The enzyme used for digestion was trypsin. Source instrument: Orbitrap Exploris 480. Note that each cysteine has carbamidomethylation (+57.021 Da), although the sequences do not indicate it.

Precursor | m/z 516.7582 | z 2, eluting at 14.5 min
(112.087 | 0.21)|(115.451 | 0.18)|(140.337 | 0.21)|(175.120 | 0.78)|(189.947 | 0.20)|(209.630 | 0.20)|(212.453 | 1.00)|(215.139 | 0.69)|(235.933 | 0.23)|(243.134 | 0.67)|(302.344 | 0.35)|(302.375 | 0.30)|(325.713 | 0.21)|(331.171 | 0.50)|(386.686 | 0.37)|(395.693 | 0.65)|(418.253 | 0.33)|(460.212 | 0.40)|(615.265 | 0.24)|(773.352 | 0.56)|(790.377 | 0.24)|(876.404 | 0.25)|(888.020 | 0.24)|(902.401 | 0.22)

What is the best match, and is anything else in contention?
{"LEEQDSRR": "almost certain, 99%"}

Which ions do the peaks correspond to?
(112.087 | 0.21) R-NH3 immonium|(115.451 | 0.18) ?|(140.337 | 0.21) ?|(175.120 | 0.78) y1|(189.947 | 0.20) ?|(209.630 | 0.20) ?|(212.453 | 1.00) ?|(215.139 | 0.69) a2|(235.933 | 0.23) ?|(243.134 | 0.67) b2|(302.344 | 0.35) ?|(302.375 | 0.30) ?|(325.713 | 0.21) ?|(331.171 | 0.50) y5++|(386.686 | 0.37) y6-H2O++|(395.693 | 0.65) y6++|(418.253 | 0.33) y3|(460.212 | 0.40) y7++|(615.265 | 0.24) b5|(773.352 | 0.56) y6-NH3|(790.377 | 0.24) y6|(876.404 | 0.25) ?|(888.020 | 0.24) ?|(902.401 | 0.22) y7-NH3